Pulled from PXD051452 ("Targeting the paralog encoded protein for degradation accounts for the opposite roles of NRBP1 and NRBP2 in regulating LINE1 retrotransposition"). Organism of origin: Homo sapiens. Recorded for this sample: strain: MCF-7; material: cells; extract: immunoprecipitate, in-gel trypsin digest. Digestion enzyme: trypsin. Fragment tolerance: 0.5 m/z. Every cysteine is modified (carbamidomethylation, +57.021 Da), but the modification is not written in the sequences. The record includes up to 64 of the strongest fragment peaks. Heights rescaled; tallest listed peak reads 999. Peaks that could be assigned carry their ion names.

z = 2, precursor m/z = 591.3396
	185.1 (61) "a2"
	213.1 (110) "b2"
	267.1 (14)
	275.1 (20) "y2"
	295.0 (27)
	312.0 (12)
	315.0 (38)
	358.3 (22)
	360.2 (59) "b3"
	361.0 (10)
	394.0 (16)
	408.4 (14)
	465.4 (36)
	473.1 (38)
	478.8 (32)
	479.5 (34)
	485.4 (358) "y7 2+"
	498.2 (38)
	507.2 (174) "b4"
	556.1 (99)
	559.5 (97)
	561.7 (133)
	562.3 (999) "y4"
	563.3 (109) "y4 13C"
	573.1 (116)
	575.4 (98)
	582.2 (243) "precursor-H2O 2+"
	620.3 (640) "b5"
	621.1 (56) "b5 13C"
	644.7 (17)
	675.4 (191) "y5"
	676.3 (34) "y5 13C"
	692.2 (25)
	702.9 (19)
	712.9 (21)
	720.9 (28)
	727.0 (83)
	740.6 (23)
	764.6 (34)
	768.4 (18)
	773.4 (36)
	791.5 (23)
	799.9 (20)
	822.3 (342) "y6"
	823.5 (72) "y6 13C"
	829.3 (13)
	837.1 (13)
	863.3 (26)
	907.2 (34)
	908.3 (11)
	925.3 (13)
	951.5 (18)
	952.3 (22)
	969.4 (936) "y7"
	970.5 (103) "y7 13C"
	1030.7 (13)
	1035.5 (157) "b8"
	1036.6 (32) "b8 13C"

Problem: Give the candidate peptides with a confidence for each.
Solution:
- VIFFLPW(+3.99)QK [0.90]

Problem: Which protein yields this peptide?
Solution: Glycerol-3-phosphate dehydrogenase, mitochondrial (GPD2, P43304), residues 340 to 348.

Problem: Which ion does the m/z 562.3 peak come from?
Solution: The peak at m/z 562.3 is assigned to y4, which represents the last 4 residues (PWQK), charge 1+.

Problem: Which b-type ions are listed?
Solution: b2, b3, b4, b5 and b8.